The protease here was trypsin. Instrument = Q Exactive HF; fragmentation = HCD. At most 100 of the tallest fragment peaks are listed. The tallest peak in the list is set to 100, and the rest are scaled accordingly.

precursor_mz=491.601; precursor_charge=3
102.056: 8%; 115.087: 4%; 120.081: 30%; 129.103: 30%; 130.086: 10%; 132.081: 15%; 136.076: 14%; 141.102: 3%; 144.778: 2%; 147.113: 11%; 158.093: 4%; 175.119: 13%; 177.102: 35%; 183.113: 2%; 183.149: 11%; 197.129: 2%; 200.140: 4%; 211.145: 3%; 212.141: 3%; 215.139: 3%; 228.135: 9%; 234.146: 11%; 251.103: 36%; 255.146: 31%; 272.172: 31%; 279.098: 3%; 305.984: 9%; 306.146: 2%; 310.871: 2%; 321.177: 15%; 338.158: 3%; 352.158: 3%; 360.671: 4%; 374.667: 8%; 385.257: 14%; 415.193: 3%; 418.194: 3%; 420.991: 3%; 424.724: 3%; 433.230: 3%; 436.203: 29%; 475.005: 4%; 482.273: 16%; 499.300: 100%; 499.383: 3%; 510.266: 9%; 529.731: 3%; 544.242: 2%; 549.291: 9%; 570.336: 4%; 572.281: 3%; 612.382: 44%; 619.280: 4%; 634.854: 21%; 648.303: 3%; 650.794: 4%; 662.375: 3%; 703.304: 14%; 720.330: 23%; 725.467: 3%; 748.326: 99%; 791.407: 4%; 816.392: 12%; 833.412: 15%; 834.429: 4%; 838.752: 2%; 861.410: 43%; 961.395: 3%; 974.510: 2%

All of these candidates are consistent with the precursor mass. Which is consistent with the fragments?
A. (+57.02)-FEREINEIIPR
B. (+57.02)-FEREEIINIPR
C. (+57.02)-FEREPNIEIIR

Candidate B.

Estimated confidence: 0.85
Identified fragments:
- 102.06: immonium E
- 120.08: immonium F
- 158.09: y(1)-NH3
- 175.12: y(1)
- 177.10: a(1)
- 183.15: IP-CO internal
- 200.14: IN-CO internal
- 211.15: IP internal
- 228.14: IN internal
- 255.15: y(2)-NH3
- 272.17: y(2)
- 306.15: a(2)
- 374.67: b(5)²⁺
- 385.26: y(3)
- 415.19: ERE internal
- 482.27: y(4)-NH3
- 499.30: y(4)
- 570.34: y(9)²⁺
- 612.38: y(5)
- 619.28: b(4)
- 634.85: y(10)²⁺
- 720.33: a(5)
- 725.47: y(6)
- 748.33: b(5)
- 833.41: a(6)
- 861.41: b(6)